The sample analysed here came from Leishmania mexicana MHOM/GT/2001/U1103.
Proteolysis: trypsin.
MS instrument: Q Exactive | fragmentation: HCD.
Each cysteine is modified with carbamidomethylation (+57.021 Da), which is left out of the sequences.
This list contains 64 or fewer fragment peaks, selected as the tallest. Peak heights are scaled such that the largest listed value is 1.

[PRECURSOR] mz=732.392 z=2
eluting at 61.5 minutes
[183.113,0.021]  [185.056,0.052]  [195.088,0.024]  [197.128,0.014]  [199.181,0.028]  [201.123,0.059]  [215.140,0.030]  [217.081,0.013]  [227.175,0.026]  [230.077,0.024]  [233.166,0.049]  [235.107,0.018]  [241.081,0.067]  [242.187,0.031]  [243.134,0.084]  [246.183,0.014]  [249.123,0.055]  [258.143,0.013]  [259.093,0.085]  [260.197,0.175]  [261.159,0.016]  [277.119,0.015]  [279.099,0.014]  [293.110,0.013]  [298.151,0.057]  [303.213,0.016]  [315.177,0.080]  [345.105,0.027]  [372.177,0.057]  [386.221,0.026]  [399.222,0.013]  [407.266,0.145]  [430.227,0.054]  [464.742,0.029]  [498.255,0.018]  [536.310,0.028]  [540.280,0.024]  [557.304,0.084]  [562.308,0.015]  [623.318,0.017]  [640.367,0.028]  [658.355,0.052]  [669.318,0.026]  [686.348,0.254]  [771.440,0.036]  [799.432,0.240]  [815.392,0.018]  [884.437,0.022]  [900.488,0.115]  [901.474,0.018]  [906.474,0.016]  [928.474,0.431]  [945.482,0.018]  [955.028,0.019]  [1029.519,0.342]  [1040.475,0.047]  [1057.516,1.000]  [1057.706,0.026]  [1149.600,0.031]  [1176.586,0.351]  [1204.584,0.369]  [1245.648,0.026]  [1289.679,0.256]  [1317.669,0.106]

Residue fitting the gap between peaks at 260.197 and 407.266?
The gap is 147.069, which matches phenylalanine (F), residue mass 147.068.

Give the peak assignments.
215.140 -> int(LE-28); 233.166 -> int(FL-28); 241.081 -> int(EE-18); 242.187 -> y2-18; 243.134 -> int(LE); 249.123 -> int(EF-28); 259.093 -> int(EE); 260.197 -> y2; 261.159 -> int(FL); 277.119 -> int(EF); 298.151 -> b3-17; 315.177 -> b3; 372.177 -> int(LEE); 407.266 -> y3; 464.742 -> b8^2; 536.310 -> y4; 540.280 -> b5-17; 557.304 -> b5; 658.355 -> a6; 669.318 -> b6-17; 686.348 -> b6; 771.440 -> a7; 799.432 -> b7; 928.474 -> b8; 1029.519 -> a9; 1057.516 -> b9; 1149.600 -> y9; 1176.586 -> a10; 1204.584 -> b10; 1289.679 -> a11; 1317.669 -> b11

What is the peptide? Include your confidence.
TGRLEELEEFLK, 0.99

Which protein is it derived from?
Clathrin heavy chain (LMXM_36_1630, E9AST4), residues 1197 to 1208.

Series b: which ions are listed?
b3, b5, b6, b7, b8, b9, b10 and b11.

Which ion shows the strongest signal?
What appears at m/z 1057.516 is b9, namely the first 9 residues (TGRLEELEE), charge 1+.